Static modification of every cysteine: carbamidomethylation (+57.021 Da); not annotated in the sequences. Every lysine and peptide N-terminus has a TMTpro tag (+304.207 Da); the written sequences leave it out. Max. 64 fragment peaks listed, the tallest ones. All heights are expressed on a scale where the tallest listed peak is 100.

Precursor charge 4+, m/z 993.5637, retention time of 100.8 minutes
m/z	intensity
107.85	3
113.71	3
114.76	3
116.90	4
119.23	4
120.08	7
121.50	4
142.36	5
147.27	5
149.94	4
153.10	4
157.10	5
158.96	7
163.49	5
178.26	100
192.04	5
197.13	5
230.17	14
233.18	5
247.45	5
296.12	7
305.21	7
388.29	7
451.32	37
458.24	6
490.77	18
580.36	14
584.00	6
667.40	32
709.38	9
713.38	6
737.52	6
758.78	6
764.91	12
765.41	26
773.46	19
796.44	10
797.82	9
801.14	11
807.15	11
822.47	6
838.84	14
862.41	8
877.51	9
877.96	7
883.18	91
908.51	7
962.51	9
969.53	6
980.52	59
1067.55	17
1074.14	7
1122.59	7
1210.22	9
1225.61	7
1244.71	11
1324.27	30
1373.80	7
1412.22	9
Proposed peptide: KVEMSIQEIRPILATTLDVASSPSESEK
How sure: good, 90%
Formula: C155[13C]21H299N37[15N]6O56S
Theoretical neutral mass: 3970.2118 Da
Error: +3.5 ppm
Bond coverage: 12 of 27
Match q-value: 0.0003
Protein match: Coiled-coil domain-containing protein 141 (Ccdc141, E9Q8Q6)
Residues: 469-496
Taxon: Mus musculus
Observed mass: 3970.226 Da
Stretches of unproven order: V2-A14, L17-D18, A20-S21, P23-S24
Matched peaks:
- y(1), 451.32
- y(2), 580.36
- y(3), 667.40
- y(4), 796.44
- y(6), 980.52
- y(6)^2+, 490.77
- y(7), 1067.55
- y(9), 1225.61
- y(14)^2+, 877.96
- b(1), 737.52
- b(15)^3+, 773.46
- b(16)^2+, 1210.22
- b(16)^3+, 807.15
- b(18)^2+, 1324.27
- b(18)^3+, 883.18
- b(19)^2+, 1373.80
- y(6)-H2O, 962.51
- cleaved tag, 305.21

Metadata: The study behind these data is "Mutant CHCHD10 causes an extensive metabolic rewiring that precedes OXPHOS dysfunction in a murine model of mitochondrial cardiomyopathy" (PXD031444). The sample was taken from Mus musculus. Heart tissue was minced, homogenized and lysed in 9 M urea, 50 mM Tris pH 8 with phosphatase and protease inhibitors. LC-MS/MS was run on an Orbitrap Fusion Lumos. The protease here was trypsin. Setup: Orbitrap Fusion Lumos, HCD.